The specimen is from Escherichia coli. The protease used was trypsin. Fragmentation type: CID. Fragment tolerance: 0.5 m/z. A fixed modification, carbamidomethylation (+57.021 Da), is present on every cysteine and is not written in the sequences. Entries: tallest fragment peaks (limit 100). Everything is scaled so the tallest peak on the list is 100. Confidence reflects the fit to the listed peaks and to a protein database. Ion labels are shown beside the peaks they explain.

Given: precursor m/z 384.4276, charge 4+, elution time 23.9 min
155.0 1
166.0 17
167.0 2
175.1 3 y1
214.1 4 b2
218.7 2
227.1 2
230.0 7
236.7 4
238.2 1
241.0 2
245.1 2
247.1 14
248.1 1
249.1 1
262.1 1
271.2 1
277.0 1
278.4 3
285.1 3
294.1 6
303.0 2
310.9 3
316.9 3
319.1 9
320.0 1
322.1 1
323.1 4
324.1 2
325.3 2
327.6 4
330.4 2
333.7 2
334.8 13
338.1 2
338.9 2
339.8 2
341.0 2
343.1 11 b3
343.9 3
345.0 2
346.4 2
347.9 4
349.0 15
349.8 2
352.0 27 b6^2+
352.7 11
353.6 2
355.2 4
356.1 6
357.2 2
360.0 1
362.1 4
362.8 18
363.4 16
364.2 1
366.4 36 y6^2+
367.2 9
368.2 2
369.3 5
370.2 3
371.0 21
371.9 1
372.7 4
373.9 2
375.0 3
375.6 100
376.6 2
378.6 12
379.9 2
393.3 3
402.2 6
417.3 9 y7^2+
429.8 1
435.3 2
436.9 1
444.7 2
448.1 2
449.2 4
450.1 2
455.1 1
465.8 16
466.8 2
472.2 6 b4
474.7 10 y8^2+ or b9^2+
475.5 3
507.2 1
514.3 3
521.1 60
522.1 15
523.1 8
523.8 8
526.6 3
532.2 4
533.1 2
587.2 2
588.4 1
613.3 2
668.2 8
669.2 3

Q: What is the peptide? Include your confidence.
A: RGEEDDTSGHYLR (near certain, 99%)

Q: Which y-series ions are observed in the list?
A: y1, y6 and y7.

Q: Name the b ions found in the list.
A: b2, b3, b4 and b6.

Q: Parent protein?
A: Molybdenum cofactor biosynthesis protein B (moaB, P0AF00), residues 22 to 34.